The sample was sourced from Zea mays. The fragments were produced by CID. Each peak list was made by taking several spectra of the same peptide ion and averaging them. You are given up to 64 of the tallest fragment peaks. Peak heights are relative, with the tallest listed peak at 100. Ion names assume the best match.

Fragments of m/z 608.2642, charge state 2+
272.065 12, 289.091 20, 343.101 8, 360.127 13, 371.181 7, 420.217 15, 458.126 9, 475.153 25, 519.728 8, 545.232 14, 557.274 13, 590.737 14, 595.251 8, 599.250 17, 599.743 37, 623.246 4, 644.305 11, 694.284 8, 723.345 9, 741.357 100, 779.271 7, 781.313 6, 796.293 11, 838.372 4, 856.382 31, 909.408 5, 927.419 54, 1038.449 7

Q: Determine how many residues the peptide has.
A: Its length is 10 residues.

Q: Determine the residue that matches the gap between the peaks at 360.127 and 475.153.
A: A residue mass of 115.027, that of aspartate (D), matches the observed gap of 115.026.

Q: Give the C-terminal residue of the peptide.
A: K = lysine.

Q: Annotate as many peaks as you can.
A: y3+ +WSK = 420.217, y4+ +H = 557.274, y5+ +S = 644.305, y6+ +P = 741.357, y6++ = 371.181, y7+ +D = 856.382, y8+ +A = 927.419, b2+ +C(cam)Q = 289.091, b3+ +A = 360.127, b4+ +D = 475.153, b7+ +PSH = 796.293, y6-H2O+ = 723.345, y7-H2O+ = 838.372, y8-H2O+ = 909.408, y9-NH3+ = 1038.449, y9-NH3++ = 519.728, b2-NH3+ = 272.065, b3-NH3+ = 343.101, b4-NH3+ = 458.126, b7-NH3+ = 779.271, p-H2O++ = 599.250, p-NH3++ = 599.743, internal-PSHWS = 595.251

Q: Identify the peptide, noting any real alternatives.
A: C(cam)QADPSHWSK (prob. 99%)